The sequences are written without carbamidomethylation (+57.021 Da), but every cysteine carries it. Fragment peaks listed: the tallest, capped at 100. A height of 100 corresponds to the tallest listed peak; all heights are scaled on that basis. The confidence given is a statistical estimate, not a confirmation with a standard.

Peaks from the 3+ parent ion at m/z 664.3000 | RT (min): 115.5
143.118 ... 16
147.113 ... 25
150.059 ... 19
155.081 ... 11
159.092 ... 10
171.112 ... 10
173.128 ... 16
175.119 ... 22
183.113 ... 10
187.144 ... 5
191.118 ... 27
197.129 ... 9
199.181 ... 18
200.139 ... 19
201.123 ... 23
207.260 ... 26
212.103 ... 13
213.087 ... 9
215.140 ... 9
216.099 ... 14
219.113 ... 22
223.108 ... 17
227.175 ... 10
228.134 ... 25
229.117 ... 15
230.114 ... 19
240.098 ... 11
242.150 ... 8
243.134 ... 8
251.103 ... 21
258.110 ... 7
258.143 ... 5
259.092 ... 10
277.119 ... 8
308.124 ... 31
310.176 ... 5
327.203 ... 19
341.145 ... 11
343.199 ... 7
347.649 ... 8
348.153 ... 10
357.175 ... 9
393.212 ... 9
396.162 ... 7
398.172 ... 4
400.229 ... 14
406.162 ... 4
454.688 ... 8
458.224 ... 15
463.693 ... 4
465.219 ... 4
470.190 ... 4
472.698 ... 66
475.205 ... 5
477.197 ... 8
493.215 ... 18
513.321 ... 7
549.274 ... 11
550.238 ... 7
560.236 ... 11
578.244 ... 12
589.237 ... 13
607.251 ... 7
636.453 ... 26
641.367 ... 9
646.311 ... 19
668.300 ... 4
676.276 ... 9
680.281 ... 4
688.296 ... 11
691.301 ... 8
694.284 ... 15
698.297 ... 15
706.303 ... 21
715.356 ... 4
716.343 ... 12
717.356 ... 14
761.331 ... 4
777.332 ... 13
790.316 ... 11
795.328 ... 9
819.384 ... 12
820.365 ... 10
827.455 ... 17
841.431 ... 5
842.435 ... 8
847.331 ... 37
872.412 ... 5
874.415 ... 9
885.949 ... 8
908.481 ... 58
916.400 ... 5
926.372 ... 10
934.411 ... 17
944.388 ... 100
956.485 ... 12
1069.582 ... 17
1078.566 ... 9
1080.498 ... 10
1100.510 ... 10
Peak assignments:
150.059,y1 +M
251.103,y2 +T
589.237,y6
676.276,y7 +S
790.316,y9 +GG
847.331,y10 +G
944.388,y11 +P
472.698,y11^2+
219.113,b2 +AF
348.153,b3 +E
477.197,b4 +E
578.244,b5 +T
706.303,b6 +Q
819.384,b7 +I
934.411,b8 +D
926.372,y11-H2O
463.693,y11-H2O^2+
560.236,b5-H2O
688.296,b6-H2O
916.400,b8-H2O
191.118,a2
212.103,int(PGG)
343.199,int(TQI)
357.175,int(QID)
406.162,int(FEE)
458.224,int(TQID)
493.215,int(PGGGSH)
Best hit: AFEETQIDIPGGGSHGGSTM (prob. 99%)
Modifications: none; Chemical formula: C83H127N23O32S; Theoretical neutral mass: 1989.8738 Da; Mass error: +2.2 ppm; Bonds covered: 14 of 19; Protein match: Plectin (PLEC, Q15149); Location: 3703-3722; Species: Homo sapiens

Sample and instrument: The sample is from Homo sapiens. The study asks which proteins and pathways depend on ARID1A status in ovarian clear cell carcinoma cell lines. ARID1A wild-type OVCA429 cells with or without CRISPR knockout of ARID1A, and ARID1A-mutant OVISE cells with or without doxycycline-induced wild-type ARID1A expression, were compared by label-free proteomics in biological triplicates. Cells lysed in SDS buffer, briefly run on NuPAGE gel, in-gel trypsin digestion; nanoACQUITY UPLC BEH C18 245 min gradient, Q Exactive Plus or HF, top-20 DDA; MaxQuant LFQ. The sample: strain: OVISE; material: cultured cells; genotype: ARID1A mutant with tet-inducible wild-type ARID1A; treatment: doxycycline (ARID1A induction); dose: 1 µg/ml; time: 96 h; medium: RPMI 1640 with 10% fetal calf serum. Fragmentation method: HCD.